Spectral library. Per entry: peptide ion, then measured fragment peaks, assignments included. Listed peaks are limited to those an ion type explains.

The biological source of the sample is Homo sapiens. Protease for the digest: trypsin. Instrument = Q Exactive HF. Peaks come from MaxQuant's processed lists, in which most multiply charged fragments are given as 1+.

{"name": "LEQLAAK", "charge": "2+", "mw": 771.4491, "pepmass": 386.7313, "masses": [147.113, 185.128, 214.154, 215.139, 218.150, 240.098, 242.150, 243.133, 258.108, 289.187, 313.188, 353.181, 371.192, 402.272, 513.303, 530.329, 641.359, 659.370], "heights": [71, 13, 14, 100, 46, 20, 23, 27, 20, 68, 18, 32, 19, 40, 55, 45, 15, 55], "ion": ["y1", "int(LA)", "int(QL-28)", "a2", "y2", "int(EQ-18)", "int(QL)", "b2", "int(EQ)", "y3", "int(QLA)", "b3-18", "b3", "y4", "y5-17", "y5", "y6-18", "y6"]}
Confidence: 99%

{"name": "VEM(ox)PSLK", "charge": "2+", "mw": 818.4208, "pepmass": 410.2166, "masses": [147.113, 201.123, 229.117, 260.196, 347.227, 444.281, 527.318, 591.315, 656.363, 702.344, 720.360], "heights": [61, 62, 37, 30, 19, 100, 49, 41, 45, 15, 43], "ion": ["y1", "a2", "b2", "y2", "y3", "y4", "y5-64", "y5", "y6-64", "y6-18", "y6"]}
Confidence: 99%

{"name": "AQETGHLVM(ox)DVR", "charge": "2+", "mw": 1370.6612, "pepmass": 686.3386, "masses": [158.093, 175.119, 183.076, 200.103, 258.108, 274.187, 329.145, 571.322, 596.277, 624.275, 635.314, 684.406, 709.360, 737.360, 748.397, 878.484, 942.481, 979.534, 1034.491, 1108.577], "heights": [6, 28, 11, 25, 5, 100, 7, 15, 5, 8, 8, 16, 5, 11, 7, 16, 10, 15, 10, 15], "ion": ["y1-17", "y1", "b2-17", "b2", "int(QE)", "y2", "b3", "y5-64", "a6", "b6", "y5", "y6-64", "a7", "b7", "y6", "y8-64", "y8", "y9-64", "b10-64", "y10-64"]}
Confidence: 99%

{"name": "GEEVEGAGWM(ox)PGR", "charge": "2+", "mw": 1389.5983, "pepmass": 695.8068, "masses": [159.076, 175.119, 187.071, 201.123, 229.119, 298.103, 312.164, 316.114, 329.192, 387.188, 397.173, 412.228, 415.182, 476.229, 598.308, 655.330, 662.304, 719.326, 726.364, 783.389, 790.359, 847.387, 912.434, 958.418, 976.432, 1011.505, 1075.506], "heights": [37, 17, 100, 19, 14, 12, 12, 72, 57, 7, 7, 8, 8, 15, 7, 46, 9, 36, 17, 94, 12, 59, 89, 11, 48, 13, 7], "ion": ["a2", "y1", "b2", "int(EV-28)", "int(EV)", "b3-18", "y3-17", "b3", "y3", "a4", "b4-18", "y4-64", "b4", "y4", "y5-64", "y6-64", "y5", "y6", "y7-64", "y8-64", "y7", "y8", "y9-64", "y9-18", "y9", "y10-64", "y10"]}
Confidence: 99%

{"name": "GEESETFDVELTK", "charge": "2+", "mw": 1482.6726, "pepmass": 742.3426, "masses": [147.113, 159.076, 187.071, 199.071, 215.139, 217.082, 248.160, 316.115, 361.244, 364.152, 490.286, 589.358, 704.381, 851.446, 952.500, 1081.534, 1168.557], "heights": [33, 70, 100, 23, 18, 22, 36, 15, 25, 12, 27, 20, 31, 41, 43, 17, 28], "ion": ["y1", "a2", "b2", "int(ES-18)", "int(LT)", "int(ES)", "y2", "b3", "y3", "int(TFD)", "y4", "y5", "y6", "y7", "y8", "y9", "y10"]}
Confidence: 99%